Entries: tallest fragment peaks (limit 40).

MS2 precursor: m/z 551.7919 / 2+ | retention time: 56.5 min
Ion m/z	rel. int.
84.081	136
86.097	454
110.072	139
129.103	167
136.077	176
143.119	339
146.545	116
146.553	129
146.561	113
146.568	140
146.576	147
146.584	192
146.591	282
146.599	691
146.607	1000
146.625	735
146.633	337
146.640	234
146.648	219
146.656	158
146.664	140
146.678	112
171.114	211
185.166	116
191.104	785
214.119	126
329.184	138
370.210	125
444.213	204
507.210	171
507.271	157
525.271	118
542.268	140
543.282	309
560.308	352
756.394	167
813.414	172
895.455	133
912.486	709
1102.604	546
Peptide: AVDSAVNVGVTA
Confidence in the match: 0.99
Mods: none
Monoisotopic mass: 1101.5666 Da
Error: +2.4 ppm
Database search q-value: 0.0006
Protein match: Spartin (SPART, Q8N0X7)
Precursor neutral mass: 1101.569 Da
Order not shown by the fragments: A1-V2, D3-A5, N7-V8, T11-A12
Matched peaks:
191.104: y2
912.486: b10
560.308: y6
143.119: a2
543.282: b6
171.114: b2
444.213: b5
813.414: b9
756.394: b8
329.184: y4-H2O
895.455: b10-NH3
370.210: internal-VNVG
525.271: b6-H2O

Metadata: The sample comes from Homo sapiens. Sample details: run type: fraction series; strain: SK-N-MC expressing HLA-A*02:01; material: cells; health: Ewing sarcoma; treatment: untreated; extract: HLA class I peptides (bb7.2 immunoprecipitation); fraction: 4. Keep in mind that nobody digested this sample with a protease before measuring it. The instrument was Orbitrap Fusion.